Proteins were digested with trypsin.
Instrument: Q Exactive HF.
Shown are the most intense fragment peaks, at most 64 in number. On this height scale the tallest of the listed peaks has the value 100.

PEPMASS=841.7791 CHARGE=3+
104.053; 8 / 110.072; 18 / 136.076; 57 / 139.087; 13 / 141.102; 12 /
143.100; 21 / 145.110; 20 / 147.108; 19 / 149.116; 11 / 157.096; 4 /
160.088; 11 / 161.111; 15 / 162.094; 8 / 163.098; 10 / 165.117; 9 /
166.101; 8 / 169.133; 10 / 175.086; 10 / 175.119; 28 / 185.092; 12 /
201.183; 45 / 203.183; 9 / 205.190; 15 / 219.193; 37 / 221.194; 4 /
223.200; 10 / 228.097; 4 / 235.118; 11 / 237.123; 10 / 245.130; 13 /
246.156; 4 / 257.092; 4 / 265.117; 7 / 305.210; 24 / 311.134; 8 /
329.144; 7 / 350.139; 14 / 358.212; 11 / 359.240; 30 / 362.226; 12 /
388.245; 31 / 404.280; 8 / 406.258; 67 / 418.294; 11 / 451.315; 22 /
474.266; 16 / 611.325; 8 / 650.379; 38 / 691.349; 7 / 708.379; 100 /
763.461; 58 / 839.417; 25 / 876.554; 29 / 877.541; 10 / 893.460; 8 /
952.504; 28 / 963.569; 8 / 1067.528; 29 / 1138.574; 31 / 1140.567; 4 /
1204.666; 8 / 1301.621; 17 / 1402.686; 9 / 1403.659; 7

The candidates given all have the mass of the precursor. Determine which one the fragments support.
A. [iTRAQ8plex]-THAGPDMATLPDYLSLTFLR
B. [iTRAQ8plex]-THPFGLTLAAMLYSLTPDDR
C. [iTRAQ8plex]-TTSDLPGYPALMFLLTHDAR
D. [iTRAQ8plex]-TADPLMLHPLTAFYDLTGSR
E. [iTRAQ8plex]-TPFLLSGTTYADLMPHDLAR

(E)

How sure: 99%
Labelled peaks:
- M immonium, 104.053
- H immonium, 110.072
- Y immonium, 136.076
- y1, 175.119
- internal PH, 235.118
- internal TY-CO, 237.123
- internal PF, 245.130
- y2, 246.156
- internal TY, 265.117
- intact tag, 305.210
- internal PFL, 358.212
- y3, 359.240
- b1, 406.258
- y4, 474.266
- y5, 611.325
- b3, 650.379
- y6-NH3, 691.349
- y6, 708.379
- b4, 763.461
- y7, 839.417
- b5, 876.554
- y8, 952.504
- b6, 963.569
- y9, 1067.528
- y10, 1138.574
- b9-H2O, 1204.666
- y11, 1301.621
- y12, 1402.686